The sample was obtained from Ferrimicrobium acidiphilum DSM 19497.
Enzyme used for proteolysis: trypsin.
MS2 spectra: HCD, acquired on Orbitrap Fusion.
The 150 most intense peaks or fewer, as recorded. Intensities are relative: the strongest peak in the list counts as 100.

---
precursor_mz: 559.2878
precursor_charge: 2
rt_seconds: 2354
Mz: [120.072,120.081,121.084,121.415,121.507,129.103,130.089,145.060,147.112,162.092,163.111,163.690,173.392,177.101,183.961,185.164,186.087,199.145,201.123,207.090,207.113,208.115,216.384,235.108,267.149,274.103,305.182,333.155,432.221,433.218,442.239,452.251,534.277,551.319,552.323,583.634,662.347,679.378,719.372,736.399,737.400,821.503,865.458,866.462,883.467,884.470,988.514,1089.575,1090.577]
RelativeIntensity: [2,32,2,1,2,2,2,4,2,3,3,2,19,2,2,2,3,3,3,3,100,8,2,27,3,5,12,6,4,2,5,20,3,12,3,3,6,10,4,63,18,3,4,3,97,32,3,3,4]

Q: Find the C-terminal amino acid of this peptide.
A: Lysine [K].

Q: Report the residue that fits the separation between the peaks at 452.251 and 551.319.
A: Observed difference: 99.068. Matching residue: valine (V). Residue mass: 99.068.

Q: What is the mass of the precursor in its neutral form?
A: 1116.561 Da, i.e. (m/z − 1.00728) × 2.

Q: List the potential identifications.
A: SFFGQVFGTK
Conf.: 99%

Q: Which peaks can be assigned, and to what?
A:
ion	m/z
y1	147.112
y3	305.182
y4	452.251
y5	551.319
y6	679.378
y7	736.399
y8	883.467
y8^2+	442.239
b2	235.108
y1-H2O	129.103
y1-NH3	130.089
y6-NH3	662.347
y7-NH3	719.372
y8-H2O	865.458
a2	207.113
int. GQ	186.087
int. FGQ	333.155
int. FGQV	432.221
imm(F)	120.081
imm(F) 13C	121.084
a2 13C	208.115
y5 13C	552.323
y7 13C	737.400
y8-H2O 13C	866.462
y8 13C	884.470

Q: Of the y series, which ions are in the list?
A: y1, y3, y4, y5, y6, y7 and y8.